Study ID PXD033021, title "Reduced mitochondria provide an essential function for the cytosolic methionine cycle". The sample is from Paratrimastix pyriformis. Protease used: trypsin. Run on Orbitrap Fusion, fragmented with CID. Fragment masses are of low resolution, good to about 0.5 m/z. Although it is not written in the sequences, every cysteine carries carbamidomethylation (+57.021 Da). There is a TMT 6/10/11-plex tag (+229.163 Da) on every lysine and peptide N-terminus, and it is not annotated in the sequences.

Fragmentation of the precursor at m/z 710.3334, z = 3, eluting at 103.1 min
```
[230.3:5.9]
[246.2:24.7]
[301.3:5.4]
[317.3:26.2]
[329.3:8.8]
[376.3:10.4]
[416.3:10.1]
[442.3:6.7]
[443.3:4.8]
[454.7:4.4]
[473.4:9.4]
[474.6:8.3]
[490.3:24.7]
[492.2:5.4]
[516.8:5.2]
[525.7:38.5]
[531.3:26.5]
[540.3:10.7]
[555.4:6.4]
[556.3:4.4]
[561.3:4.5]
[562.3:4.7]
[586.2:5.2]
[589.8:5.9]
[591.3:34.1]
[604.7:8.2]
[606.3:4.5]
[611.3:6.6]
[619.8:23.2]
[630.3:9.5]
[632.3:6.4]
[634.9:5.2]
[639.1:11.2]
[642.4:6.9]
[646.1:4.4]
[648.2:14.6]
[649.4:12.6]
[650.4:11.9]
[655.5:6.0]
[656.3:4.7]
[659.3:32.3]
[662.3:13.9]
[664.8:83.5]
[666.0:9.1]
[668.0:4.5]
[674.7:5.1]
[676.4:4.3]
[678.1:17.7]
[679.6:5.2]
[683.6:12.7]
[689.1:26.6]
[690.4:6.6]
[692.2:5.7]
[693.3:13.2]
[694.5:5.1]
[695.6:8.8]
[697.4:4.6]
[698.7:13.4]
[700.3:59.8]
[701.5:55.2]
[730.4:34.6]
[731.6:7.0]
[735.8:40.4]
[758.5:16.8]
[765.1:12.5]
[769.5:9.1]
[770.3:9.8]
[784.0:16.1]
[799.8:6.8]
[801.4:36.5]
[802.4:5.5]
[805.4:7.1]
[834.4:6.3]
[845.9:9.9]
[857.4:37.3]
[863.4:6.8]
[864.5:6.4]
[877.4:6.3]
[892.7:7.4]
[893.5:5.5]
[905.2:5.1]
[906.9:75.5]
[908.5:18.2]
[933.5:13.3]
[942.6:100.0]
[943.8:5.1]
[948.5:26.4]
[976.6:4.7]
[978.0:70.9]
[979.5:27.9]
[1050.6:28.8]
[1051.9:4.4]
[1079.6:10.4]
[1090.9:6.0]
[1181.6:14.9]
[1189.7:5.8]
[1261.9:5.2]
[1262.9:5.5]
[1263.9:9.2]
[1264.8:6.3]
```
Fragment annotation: y2 (246.2) | y3 (317.3) | y4 (416.3) | y5 (531.3) | y6 (659.3) | y7 (730.4) | y8 (801.4) | y9 (948.5) | y10 (1079.6) | y10 2+ (540.3) | y12 2+ (611.3) | y13 2+ (693.3) | b3 (561.3) | b4 (648.2) | b6 (908.5) | b7 (979.5) | b8 (1050.6) | b8 2+ (525.7) | b9 (1181.6) | b9 2+ (591.3) | b10 2+ (664.8) | b11 2+ (700.3) | b12 2+ (735.8) | b14 2+ (857.4) | b15 2+ (906.9) | b16 2+ (942.6) | b17 2+ (978.0) | b4-H2O (630.3) | b16-H2O 2+ (933.5) | y8 13C (802.4)
Leading candidate: DESSPYAAMM[Oxidation]AAQDVAAR [firm, 99%]
Elemental formula: C85[13C]4H142N23[15N]O32S2; Monoisotopic mass: 2127.9768 Da; Precursor mass error: +0.7 ppm; Intensity explained: 60%; Bonds covered: 15 of 17; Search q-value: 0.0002; Protein's organism: Paratrimastix pyriformis; Neutral mass: 2127.978 Da; Residues whose order the peaks leave open: D1-S3